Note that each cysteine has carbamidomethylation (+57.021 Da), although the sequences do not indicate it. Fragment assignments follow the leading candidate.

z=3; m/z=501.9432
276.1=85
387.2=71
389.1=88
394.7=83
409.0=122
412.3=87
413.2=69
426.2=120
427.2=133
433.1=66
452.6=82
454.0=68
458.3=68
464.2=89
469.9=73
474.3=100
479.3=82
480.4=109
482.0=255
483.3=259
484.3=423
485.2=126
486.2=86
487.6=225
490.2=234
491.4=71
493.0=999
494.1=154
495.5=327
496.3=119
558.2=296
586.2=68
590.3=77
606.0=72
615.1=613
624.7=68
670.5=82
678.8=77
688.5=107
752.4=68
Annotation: 688.5 (y6), 678.8 (y12++), 409.0 (b7++), 276.1 (y2 or b2), 389.1 (y3 or b3), 558.2 (b10++ or y10++), 615.1 (y11++ or b11++)
Top candidate: FQIKGEIGNQLEK
P(correct): 99%
Chemical formula: C67H110N18O21
Calculated mass: 1502.8093 Da
Intensity explained: 22%
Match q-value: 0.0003
Specificity: one end was not made by the enzyme
Order not shown by the fragments: Q2-I7, G8-K13

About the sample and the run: Conditions of this sample: run type: standard; material: synthetic tryptic peptide pool. The mass spectrometer used was Orbitrap Fusion ETD, with CID as the fragmentation method. Fragment tolerance: 0.5 m/z. Origin: chemical peptide synthesis.